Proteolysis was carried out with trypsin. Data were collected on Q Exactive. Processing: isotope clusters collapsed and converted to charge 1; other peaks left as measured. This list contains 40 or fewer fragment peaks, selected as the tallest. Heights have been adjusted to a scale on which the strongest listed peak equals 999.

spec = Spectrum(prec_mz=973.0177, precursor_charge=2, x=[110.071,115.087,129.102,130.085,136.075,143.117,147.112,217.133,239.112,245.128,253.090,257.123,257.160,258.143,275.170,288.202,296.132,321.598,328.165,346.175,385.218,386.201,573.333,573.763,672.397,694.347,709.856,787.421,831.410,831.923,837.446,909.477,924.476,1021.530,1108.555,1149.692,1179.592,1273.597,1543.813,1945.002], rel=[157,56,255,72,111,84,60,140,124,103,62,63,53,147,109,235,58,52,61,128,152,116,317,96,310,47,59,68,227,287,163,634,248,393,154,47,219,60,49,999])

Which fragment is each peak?
- 147.112: y1 +K
- 275.170: y2 +Q
- 573.333: y5 +GLQ
- 672.397: y6 +V
- 787.421: y7 +D
- 1108.555: y10 +SPH
- 1179.592: y11 +A
- 831.410: y15²⁺
- 837.446: b8
- 924.476: b9 +S
- 1021.530: b10 +P
- 1273.597: b12 +HD
- 129.102: y1-H2O
- 130.085: y1-NH3
- 258.143: y2-NH3
- 386.201: y3-NH3
- 143.117: a2
- 1945.002: precursor
- 239.112: int. TH
- 253.090: int. HD
- 296.132: int. HAS
- 110.071: immonium H

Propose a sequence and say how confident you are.
#1 LGLPFTHASPHDVGLQQK (99%)

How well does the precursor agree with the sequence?
Error in ppm: -0.5 (calculated m/z 973.0181).

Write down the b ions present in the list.
b8, b9, b10 and b12.

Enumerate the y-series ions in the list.
y1, y2, y5, y6, y7, y10, y11 and y15.

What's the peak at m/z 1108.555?
m/z 1108.555 is y10: the last 10 residues (SPHDVGLQQK), charge 1+.